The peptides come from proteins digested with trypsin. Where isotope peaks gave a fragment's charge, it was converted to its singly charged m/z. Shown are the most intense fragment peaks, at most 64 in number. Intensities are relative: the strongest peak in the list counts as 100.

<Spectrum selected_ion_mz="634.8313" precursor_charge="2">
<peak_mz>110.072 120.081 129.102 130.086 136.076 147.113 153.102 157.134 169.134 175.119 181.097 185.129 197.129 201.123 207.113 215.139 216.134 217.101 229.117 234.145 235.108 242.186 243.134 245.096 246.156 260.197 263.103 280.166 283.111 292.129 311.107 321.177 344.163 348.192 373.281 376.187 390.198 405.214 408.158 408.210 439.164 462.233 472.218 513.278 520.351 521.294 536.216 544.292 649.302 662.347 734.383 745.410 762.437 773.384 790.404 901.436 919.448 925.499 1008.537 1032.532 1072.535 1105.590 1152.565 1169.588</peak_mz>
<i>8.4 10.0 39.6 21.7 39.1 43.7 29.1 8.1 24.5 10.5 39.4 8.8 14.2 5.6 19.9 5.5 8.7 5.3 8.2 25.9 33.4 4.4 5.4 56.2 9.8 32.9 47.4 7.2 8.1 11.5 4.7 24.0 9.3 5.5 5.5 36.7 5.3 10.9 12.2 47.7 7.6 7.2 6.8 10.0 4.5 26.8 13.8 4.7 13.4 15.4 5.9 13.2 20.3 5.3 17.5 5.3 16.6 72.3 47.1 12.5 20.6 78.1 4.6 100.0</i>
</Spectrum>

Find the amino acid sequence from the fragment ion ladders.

In neutral form, the 2+ precursor at m/z 634.8313 has a mass of 1267.648 Da.

With water plus a proton (19.018) as the starting point, the y ladder from the C-terminus reads:
y1 147.113: +128.095 = K
y2 234.145: +87.032 = S
y3 321.177: +87.032 = S
y4 408.210: +87.033 = S
y5 521.294: +113.084 = L/I
y7 762.437: +241.143 = a gap, perhaps L/I + Q
y8 925.499: +163.062 = Y
y9 1072.535: +147.036 = M(+15.99)
y10 1169.588: +97.053 = P
Last y ion to whole peptide (MH+): 99.07 = V

b-ion series, N-terminus onward, starting at 1.007 (a proton):
b2 197.129: +196.122 = a gap, perhaps P + V
b3 344.163: +147.034 = M(+15.99)

Sequence with mass gaps: VPM[Oxidation]Y[gap 241.143]LSSSK. Any L could be I.

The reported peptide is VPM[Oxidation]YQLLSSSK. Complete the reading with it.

- QL: calculated 241.143, observed 241.143
Calculated mass 1267.648 Da; observed 1267.648 Da.

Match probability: 0.99
Matched peaks:
y10 1169.59
y10-CH4SO 1105.59
y8 925.50
int(PM[Oxidation]) 245.10
y4 408.21
y9-CH4SO 1008.54
y1 147.11
y1-H2O 129.10
immonium Y 136.08
y5 521.29
y2 234.15
a2 169.13
y3 321.18
y1-NH3 130.09
y9 1072.54
y7 762.44
b2 197.13
int(PM[Oxidation]YQ) 536.22
int(PM[Oxidation]YQL) 649.30
y7-NH3 745.41
int(PM[Oxidation]Y) 408.16
int(YQ) 292.13
int(YQL) 405.21
b3 344.16
y2-H2O 216.13
int(M[Oxidation]Y-CO) 283.11
int(M[Oxidation]YQ) 439.16
b3-CH4SO 280.17
int(LS) 201.12
int(PM[Oxidation]-CO) 217.10
y4-H2O 390.20
int(M[Oxidation]Y) 311.11
y10-NH3 1152.57